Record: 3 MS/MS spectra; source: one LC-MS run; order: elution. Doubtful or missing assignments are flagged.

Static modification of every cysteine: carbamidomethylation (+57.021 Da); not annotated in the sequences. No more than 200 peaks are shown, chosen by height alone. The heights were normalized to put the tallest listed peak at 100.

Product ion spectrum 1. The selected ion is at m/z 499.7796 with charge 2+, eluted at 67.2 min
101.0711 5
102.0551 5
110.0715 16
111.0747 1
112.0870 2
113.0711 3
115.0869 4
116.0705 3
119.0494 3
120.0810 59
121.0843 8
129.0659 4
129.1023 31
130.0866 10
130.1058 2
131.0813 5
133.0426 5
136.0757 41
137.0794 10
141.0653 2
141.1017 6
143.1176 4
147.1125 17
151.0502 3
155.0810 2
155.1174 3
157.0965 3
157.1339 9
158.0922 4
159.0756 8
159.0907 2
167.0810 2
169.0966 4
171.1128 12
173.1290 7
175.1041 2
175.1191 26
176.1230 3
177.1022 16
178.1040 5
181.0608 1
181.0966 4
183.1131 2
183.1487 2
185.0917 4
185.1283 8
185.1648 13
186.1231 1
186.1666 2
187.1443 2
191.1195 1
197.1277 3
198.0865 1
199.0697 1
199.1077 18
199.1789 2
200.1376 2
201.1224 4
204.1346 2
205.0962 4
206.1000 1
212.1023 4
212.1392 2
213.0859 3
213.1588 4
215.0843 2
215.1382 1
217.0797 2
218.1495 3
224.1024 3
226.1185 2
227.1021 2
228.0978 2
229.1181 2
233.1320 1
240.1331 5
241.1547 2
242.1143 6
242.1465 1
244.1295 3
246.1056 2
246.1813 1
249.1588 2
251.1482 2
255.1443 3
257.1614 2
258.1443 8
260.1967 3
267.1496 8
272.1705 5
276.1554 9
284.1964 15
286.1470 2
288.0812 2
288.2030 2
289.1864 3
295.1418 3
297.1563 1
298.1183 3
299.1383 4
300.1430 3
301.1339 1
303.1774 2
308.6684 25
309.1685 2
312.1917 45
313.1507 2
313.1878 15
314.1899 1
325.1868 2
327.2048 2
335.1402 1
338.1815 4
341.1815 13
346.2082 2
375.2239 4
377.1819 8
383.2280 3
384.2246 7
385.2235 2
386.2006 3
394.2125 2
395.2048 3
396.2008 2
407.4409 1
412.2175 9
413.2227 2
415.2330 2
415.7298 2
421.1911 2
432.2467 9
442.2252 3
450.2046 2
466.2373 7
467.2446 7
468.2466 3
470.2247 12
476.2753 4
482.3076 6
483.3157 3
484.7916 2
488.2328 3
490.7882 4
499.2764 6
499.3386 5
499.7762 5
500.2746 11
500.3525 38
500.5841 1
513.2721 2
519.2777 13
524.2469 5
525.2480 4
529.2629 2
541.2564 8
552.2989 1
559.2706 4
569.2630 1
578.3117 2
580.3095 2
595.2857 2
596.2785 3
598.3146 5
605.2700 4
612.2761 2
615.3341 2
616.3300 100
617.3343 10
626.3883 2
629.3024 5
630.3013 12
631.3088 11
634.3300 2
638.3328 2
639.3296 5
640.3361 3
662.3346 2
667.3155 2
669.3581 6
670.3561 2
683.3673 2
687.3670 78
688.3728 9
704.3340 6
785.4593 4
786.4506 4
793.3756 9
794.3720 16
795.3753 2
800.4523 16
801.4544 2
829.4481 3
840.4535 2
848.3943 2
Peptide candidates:
* (fo)-AVIAPSGVEK - very likely, 85%
Assignments: immonium E = 102.0551; y1-18 = 129.1023; y1-17 = 130.0866; y1-18 iso1 = 130.1058; internal-AP-28 = 141.1017; y1 = 147.1125; internal-GV = 157.0965; internal-IA-28 = 157.1339; internal-PS-18 = 167.0810; internal-AP = 169.0966; a2 = 171.1128; b2-18 = 181.0966; internal-PS = 185.0917; internal-IA = 185.1283; internal-VI-28 = 185.1648; internal-VI-28 iso1 = 186.1666; b2 = 199.1077; internal-VE-28 = 201.1224; internal-VI = 213.1588; internal-PSG-18 = 224.1024; internal-SGV-18 = 226.1185; internal-VE = 229.1181; internal-PSG = 242.1143; internal-SGV = 244.1295; y2-18 = 258.1443; y2 = 276.1554; a3 = 284.1964; y6^2 = 308.6684; y6^2 iso1 = 309.1685; b3 = 312.1917; internal-APSG = 313.1507; internal-PSGV = 341.1815; y3 = 375.2239; b4 = 383.2280; y4 = 432.2467; internal-PSGVE = 470.2247; parent^2 = 499.7762; y5 = 519.2777; y6-18 = 598.3146; y6 = 616.3300; y6 iso1 = 617.3343; y7-18 = 669.3581; y7-18 iso1 = 670.3561; y7 = 687.3670; y7 iso1 = 688.3728; y8 = 800.4523; y8 iso1 = 801.4544

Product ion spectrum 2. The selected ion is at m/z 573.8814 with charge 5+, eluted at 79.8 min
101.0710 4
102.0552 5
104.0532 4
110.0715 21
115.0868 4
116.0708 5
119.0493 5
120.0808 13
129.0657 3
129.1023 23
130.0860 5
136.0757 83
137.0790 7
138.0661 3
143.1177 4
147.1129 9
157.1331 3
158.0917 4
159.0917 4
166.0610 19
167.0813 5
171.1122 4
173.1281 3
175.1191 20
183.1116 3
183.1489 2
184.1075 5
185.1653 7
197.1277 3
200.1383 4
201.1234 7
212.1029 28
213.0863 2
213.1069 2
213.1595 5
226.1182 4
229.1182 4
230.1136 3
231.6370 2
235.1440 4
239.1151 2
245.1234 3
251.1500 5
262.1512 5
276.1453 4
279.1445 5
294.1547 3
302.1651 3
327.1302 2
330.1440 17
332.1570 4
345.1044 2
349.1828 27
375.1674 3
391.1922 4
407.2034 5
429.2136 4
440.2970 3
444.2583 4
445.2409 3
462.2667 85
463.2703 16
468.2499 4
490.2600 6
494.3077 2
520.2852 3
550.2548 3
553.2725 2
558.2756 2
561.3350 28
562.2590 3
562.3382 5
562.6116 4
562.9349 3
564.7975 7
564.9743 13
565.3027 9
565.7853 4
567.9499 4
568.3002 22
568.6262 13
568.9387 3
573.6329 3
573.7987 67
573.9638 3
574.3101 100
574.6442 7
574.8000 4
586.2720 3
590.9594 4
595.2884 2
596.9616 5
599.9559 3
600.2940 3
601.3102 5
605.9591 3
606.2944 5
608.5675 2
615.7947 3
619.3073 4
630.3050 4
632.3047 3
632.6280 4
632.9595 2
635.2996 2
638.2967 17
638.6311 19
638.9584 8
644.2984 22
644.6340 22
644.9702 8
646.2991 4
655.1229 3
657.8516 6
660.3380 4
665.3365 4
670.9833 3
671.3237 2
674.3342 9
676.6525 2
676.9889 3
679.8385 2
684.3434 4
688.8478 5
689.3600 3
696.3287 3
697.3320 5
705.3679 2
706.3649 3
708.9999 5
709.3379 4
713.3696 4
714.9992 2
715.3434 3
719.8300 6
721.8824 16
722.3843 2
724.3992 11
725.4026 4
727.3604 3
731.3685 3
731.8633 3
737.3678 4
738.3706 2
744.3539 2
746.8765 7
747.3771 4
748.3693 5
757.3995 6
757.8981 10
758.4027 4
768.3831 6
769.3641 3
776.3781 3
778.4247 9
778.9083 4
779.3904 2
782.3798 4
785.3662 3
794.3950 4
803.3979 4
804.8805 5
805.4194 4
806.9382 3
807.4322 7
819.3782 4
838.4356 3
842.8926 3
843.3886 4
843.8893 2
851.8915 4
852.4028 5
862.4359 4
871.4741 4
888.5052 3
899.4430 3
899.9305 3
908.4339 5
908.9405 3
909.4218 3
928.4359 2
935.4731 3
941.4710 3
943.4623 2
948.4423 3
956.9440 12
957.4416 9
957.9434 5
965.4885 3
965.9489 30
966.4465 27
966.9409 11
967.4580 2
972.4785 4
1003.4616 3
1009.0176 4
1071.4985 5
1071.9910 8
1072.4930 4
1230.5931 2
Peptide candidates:
* (fo)-HKTDLNHENLKGGDDLDPNYVLSSR - very likely, 85%
Assignments: immonium E = 102.0552; immonium H = 110.0715; immonium Y = 136.0757; immonium Y iso1 = 137.0790; a1 = 138.0661; y1-17 = 158.0917; b1 = 166.0610; internal-LS-28 = 173.1281; y1 = 175.1191; internal-LS-18 = 183.1116; internal-PN-28 = 184.1075; internal-VL-28 = 185.1653; internal-LS = 201.1234; internal-PN = 212.1029; internal-DP = 213.0863; internal-PN iso1 = 213.1069; internal-VL = 213.1595; internal-DL = 229.1182; y4^2 = 231.6370; y2-17 = 245.1234; y2 = 262.1512; b2-18 = 276.1453; b2 = 294.1547; internal-DPN = 327.1302; y3-17 = 332.1570; internal-GGDD = 345.1044; y3 = 349.1828; internal-PNY = 375.1674; y4-18 = 444.2583; y4-17 = 445.2409; y4 = 462.2667; y4 iso1 = 463.2703; y8^2 = 468.2499; b9-18^2 = 550.2548; y5 = 561.3350; y5 iso1 = 562.3382; b16^3 = 605.9591; b5-17 = 606.2944; b10^2 = 615.7947; b17^3 = 644.2984; b17^3 iso1 = 644.6340; b17^3 iso2 = 644.9702; b18^3 = 676.6525; b18^3 iso1 = 676.9889; b11^2 = 679.8385; y12^2 = 697.3320; y6 = 724.3992; y6 iso1 = 725.4026; b14-18^2 = 785.3662; y7 = 838.4356; b15-18^2 = 842.8926; b15-18^2 iso1 = 843.3886; b15-18^2 iso2 = 843.8893; b15^2 = 851.8915; b16^2 = 908.4339; b16^2 iso1 = 908.9405; b17-18^2 = 956.9440; b17-18^2 iso1 = 957.4416; b17-18^2 iso2 = 957.9434; b17^2 = 965.9489; b17^2 iso1 = 966.4465; b17^2 iso2 = 966.9409; b8 = 1003.4616; b19^2 = 1071.4985; b19^2 iso1 = 1071.9910; b19^2 iso2 = 1072.4930; b10 = 1230.5931

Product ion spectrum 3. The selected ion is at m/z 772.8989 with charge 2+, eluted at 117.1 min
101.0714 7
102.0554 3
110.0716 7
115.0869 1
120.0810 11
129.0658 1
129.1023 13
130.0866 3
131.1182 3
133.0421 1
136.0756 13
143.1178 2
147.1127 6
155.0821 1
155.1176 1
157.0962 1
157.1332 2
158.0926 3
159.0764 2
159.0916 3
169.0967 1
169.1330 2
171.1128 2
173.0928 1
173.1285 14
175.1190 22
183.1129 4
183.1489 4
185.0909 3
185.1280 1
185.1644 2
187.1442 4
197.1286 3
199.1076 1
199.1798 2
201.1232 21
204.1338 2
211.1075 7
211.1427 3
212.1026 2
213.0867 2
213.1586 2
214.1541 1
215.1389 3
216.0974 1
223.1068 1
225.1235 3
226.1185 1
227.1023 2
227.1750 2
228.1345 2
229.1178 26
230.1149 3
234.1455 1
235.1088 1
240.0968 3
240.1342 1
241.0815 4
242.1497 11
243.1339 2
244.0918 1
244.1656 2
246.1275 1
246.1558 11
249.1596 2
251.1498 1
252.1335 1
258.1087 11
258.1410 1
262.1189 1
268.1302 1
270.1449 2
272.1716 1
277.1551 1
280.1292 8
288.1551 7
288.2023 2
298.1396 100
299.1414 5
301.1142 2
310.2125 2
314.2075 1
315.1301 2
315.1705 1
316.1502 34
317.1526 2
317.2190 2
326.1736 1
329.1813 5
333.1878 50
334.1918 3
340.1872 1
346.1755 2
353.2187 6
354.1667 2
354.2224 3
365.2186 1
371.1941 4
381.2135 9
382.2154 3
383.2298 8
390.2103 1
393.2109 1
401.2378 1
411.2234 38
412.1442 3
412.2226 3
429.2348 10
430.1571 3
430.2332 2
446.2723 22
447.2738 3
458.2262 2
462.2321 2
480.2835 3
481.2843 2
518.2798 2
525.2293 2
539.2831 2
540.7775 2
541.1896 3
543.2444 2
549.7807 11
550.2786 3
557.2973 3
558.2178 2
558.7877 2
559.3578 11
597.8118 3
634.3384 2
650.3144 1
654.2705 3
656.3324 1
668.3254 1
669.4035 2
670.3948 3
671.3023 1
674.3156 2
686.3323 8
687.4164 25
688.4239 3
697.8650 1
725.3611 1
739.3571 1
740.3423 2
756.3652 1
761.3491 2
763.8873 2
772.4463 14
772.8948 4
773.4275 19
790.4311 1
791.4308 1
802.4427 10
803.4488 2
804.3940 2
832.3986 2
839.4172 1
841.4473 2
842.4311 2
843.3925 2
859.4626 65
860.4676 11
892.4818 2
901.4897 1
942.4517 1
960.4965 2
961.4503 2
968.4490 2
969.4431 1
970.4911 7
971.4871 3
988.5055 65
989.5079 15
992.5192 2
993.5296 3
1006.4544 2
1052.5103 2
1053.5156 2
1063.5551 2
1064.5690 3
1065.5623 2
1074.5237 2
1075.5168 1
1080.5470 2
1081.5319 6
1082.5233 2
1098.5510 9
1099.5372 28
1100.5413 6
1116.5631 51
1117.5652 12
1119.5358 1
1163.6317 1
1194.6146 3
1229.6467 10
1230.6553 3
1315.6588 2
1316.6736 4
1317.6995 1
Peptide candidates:
* (fo)-SLSLQEGDQLLSAR - likely, 80%
* S(fo)LSLQEGDQLLSAR - long shot, 5%
Too few site-determining ions to place the modification firmly.
Assignments (top candidate): immonium Q = 101.0714; immonium E = 102.0554; y1-17 = 158.0926; internal-SA = 159.0764; y1 = 175.1190; internal-LL-28 = 199.1798; a2 = 201.1232; b2-18 = 211.1075; internal-LQ-28 = 214.1541; internal-DQ-28 = 216.0974; internal-LL = 227.1750; b2 = 229.1178; internal-QE-28 = 230.1149; internal-QE-18 = 240.0968; internal-LQ = 242.1497; internal-DQ = 244.0918; y2 = 246.1558; internal-QE = 258.1087; a3 = 288.1551; b3-18 = 298.1396; b3-18 iso1 = 299.1414; internal-GDQ = 301.1142; internal-LSL = 314.2075; internal-QEG = 315.1301; b3 = 316.1502; b3 iso1 = 317.1526; internal-SLQ = 329.1813; y3 = 333.1878; y3 iso1 = 334.1918; internal-LQE = 371.1941; y7-17^2 = 393.2109; a4 = 401.2378; b4-18 = 411.2234; b4-18 iso1 = 412.2226; b4 = 429.2348; internal-QEGD = 430.1571; y4 = 446.2723; y4 iso1 = 447.2738; internal-SLQE = 458.2262; b5-18 = 539.2831; y10-18^2 = 549.7807; y10-18^2 iso1 = 550.2786; b5 = 557.2973; y10^2 = 558.7877; y5 = 559.3578; b6-18 = 668.3254; y6-18 = 669.4035; y6-17 = 670.3948; b6 = 686.3323; y6 = 687.4164; y6 iso1 = 688.4239; parent-18^2 = 763.8873; parent^2 = 772.8948; y7 = 802.4427; y7 iso1 = 803.4488; y8-18 = 841.4473; y8-17 = 842.4311; y8 = 859.4626; y8 iso1 = 860.4676; y9-18 = 970.4911; y9-18 iso1 = 971.4871; y9 = 988.5055; y9 iso1 = 989.5079; y10-18 = 1098.5510; y10 = 1116.5631; y10 iso1 = 1117.5652; y11 = 1229.6467; y11 iso1 = 1230.6553; y12 = 1316.6736

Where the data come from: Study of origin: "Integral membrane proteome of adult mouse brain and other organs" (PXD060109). Derived from Mus musculus. Conditions of this sample: genotype: wild type; material: skeletal muscle; extract: integral membrane fraction (carbonate-extracted); time: adult. Proteins were subjected to digestion with trypsin.